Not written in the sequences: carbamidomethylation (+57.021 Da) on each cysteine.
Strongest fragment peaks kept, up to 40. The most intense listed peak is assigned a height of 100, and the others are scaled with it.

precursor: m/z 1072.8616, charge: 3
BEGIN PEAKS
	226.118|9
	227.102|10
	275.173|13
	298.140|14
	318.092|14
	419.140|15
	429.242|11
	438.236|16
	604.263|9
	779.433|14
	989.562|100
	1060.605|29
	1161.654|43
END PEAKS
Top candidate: SDDTPEAIGHRLDIYENETAPILEVYGAK (strong, 90%)
PTMs: none | Molecular formula: C141H218N36O50 | Theoretical neutral mass: 3215.5623 Da | Precursor mass error: +0.2 ppm | Matched intensity: 90%
Peak assignments:
BEGIN PEAKS
	226.118|9 <?>
	227.102|10 <internal PE>
	275.173|13 <y3>
	298.140|14 <internal PEA>
	318.092|14 <b3>
	419.140|15 <b4>
	429.242|11 <?>
	438.236|16 <y4>
	604.263|9 <?>
	779.433|14 <y7>
	989.562|100 <y9>
	1060.605|29 <y10>
	1161.654|43 <y11>
END PEAKS

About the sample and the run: This sample is of Microbacterium sp. origin. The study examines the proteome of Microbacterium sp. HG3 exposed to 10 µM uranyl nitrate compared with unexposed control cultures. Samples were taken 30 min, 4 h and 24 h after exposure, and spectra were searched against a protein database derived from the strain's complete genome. Recorded for this sample: strain: HG3. Peptides were generated by digestion with trypsin. MS used: Q Exactive HF.